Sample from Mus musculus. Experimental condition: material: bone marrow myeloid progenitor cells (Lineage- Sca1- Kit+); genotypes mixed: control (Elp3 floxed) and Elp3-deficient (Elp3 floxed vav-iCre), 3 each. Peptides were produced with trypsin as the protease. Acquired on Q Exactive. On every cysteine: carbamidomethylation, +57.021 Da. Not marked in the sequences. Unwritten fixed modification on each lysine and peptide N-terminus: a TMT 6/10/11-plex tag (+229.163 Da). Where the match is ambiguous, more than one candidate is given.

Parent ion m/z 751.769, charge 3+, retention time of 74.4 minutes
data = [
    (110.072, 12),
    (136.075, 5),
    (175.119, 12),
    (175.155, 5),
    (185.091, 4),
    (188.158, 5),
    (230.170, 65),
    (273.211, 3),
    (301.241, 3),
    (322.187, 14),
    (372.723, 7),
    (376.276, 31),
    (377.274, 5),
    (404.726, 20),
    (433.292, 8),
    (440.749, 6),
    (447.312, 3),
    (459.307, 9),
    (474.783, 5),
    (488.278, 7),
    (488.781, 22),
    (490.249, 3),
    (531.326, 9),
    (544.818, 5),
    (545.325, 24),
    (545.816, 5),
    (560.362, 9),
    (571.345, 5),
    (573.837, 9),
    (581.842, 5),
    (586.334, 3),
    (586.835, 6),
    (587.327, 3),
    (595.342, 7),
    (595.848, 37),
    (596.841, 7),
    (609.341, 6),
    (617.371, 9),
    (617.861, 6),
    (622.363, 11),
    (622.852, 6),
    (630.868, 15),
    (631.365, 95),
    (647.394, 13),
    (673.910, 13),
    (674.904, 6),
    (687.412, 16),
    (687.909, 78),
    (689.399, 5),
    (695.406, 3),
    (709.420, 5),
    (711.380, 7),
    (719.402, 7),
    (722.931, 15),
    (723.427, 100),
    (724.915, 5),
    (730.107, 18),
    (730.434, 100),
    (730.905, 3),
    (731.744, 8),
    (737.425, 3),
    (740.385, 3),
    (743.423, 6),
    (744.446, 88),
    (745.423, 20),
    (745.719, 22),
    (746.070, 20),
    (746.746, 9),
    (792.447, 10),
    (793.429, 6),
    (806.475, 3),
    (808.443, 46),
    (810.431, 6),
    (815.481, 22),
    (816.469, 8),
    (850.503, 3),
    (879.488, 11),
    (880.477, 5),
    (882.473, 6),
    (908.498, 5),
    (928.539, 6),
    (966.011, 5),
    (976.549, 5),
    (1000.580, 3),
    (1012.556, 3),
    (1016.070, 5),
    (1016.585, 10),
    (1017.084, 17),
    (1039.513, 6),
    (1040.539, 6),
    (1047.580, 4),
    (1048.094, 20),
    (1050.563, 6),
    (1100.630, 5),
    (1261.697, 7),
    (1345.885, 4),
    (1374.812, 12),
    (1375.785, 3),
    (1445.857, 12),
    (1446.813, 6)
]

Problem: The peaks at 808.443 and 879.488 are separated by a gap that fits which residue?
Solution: Peak-to-peak difference 71.045; matches alanine (A), residue mass 71.037.

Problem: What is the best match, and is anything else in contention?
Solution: MQ(+0.98)KEITALAPSTM(+15.99)K, 90%

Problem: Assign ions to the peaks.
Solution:
- y1+, 376.276
- y5+, 808.443
- y5++, 404.726
- y6+, 879.488
- b2+, 490.249
- b4+, 976.549
- b4++, 488.781
- b5++, 545.325
- b6++, 595.848
- b7++, 631.365
- b8+, 1374.812
- b8++, 687.909
- b9+, 1445.857
- b9++, 723.427
- y3-CH4SO+, 560.362
- y4-CH4SO+, 647.394
- y5-CH4SO+, 744.446
- y6-CH4SO+, 815.481
- y7-NH3++, 488.278
- b6-H2O++, 586.835
- b6-NH3++, 587.327
- b7-H2O++, 622.363
- b7-NH3++, 622.852
- b11-H2O++, 806.475
- p-CH4SO+++, 730.434
- internal-PS, 185.091
- cleaved tag, 230.170

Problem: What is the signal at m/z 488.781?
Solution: m/z 488.781 is identified as b4++, representing the first 4 residues (MQKE), charge 2+.